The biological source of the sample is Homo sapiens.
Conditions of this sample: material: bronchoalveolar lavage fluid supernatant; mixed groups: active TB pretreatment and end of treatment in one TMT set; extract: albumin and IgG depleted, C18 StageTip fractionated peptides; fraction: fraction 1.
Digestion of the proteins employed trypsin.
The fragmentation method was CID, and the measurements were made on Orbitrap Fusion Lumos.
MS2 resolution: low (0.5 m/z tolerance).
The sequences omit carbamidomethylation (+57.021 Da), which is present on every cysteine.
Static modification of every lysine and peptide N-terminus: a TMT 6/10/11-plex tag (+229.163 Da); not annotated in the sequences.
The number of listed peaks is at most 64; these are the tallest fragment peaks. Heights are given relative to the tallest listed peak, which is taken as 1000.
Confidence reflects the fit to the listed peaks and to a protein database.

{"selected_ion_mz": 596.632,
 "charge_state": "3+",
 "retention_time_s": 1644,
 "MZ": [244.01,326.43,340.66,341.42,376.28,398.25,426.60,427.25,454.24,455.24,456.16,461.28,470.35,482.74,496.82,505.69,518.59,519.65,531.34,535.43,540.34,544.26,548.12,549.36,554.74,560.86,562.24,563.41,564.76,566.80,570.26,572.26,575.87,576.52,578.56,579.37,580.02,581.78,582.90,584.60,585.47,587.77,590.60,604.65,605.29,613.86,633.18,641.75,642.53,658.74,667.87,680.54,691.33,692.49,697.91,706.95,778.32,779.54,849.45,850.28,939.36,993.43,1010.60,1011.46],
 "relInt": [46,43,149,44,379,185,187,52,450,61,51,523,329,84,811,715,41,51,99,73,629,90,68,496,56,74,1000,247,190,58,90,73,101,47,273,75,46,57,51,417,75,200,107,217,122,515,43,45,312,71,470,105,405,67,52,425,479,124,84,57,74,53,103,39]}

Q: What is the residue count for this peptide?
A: 13 amino acid residues.

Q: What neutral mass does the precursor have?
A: The neutral mass is 1786.874 Da, from (m/z − 1.00728) × 3.

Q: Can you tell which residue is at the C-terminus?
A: Lysine, written K.

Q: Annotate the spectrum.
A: 376.28 [y1], 562.24 [y3], 691.33 [y4], 778.32 [y5], 849.45 [y6], 993.43 [y8], 554.74 [y9++], 667.87 [y11++], 454.24 [b2], 340.66 [b4++], 398.25 [b5++], 426.60 [b6++], 939.36 [b7], 470.35 [b7++], 505.69 [b8++], 549.36 [b9++], 613.86 [b10++], 642.53 [b11++], 706.95 [b12++], 544.26 [y3-H2O], 461.28 [b7-H2O++], 540.34 [b9-H2O++], 604.65 [b10-H2O++], 590.60 [p-H2O+++], 455.24 [b2 13C], 563.41 [y3 13C], 692.49 [y4 13C], 850.28 [y6 13C]

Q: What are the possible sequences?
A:
- SHPEDGSASEGEK [0.99]